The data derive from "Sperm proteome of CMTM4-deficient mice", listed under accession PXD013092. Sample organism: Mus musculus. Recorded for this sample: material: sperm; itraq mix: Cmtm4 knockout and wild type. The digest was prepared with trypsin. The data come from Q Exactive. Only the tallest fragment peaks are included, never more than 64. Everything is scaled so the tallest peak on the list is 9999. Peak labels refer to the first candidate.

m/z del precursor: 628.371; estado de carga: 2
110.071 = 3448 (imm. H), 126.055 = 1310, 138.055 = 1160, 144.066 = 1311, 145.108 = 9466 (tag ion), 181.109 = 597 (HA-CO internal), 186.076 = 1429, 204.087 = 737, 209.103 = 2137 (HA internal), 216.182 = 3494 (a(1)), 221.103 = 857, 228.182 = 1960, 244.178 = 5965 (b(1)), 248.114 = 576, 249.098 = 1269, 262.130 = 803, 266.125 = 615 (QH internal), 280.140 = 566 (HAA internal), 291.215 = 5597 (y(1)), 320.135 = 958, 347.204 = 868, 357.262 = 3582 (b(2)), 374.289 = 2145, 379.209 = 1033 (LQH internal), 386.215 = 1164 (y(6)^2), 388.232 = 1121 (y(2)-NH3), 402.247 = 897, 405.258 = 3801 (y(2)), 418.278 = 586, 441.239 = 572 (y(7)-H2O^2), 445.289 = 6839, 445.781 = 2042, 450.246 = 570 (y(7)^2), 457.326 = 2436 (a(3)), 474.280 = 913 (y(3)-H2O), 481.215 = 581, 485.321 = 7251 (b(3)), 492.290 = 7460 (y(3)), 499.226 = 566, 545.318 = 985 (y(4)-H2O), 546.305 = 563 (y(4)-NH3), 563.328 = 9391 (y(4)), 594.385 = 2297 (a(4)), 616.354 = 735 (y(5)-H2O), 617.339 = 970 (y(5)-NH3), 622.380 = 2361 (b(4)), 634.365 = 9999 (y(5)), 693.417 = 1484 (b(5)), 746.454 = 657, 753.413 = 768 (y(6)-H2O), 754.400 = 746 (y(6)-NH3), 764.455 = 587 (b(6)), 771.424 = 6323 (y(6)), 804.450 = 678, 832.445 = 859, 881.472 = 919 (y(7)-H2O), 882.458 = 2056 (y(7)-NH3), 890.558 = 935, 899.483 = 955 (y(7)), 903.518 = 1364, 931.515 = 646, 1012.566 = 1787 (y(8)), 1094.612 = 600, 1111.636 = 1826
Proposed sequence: [+144.1021]-VLQHAASNK[+144.1021] (prob. 99%)
Modified residues: an iTRAQ 4-plex tag on the N-terminus and an iTRAQ 4-plex tag on K9 | Molecular formula: C49[13C]6H94N16[15N]2O15 | Calculated mass: 1254.7288 Da | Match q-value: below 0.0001